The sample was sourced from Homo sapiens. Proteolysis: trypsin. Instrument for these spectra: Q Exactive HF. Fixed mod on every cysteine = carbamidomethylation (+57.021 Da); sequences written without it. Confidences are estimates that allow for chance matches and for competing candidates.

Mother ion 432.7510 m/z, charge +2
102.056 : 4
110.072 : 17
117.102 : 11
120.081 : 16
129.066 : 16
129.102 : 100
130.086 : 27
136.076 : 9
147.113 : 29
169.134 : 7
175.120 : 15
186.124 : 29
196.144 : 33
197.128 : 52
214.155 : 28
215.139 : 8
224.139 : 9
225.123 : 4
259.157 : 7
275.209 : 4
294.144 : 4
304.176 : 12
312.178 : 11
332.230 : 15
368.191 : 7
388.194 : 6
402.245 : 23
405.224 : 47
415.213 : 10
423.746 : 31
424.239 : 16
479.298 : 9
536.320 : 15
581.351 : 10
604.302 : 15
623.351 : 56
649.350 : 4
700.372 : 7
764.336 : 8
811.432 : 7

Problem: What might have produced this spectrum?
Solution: QISGFGKK, probability 0.99

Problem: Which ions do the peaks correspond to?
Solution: 120.081 immonium F; 129.102 y1-H2O; 130.086 y1-NH3; 147.113 y1; 214.155 a2; 224.139 b2-H2O; 225.123 b2-NH3; 275.209 y2; 312.178 y6++; 332.230 y3; 368.191 b4-H2O; 423.746 parent-H2O++; 424.239 parent-NH3++; 479.298 y4; 536.320 y5; 623.351 y6; 700.372 b7-H2O

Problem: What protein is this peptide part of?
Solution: Membrane cofactor protein (CD46, P15529), residues 238 to 245.

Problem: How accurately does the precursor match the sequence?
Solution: Theoretical m/z = 432.7505, thus error = +1.1 ppm.

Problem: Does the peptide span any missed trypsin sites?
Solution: Missed cleavage count: 1; located after K7.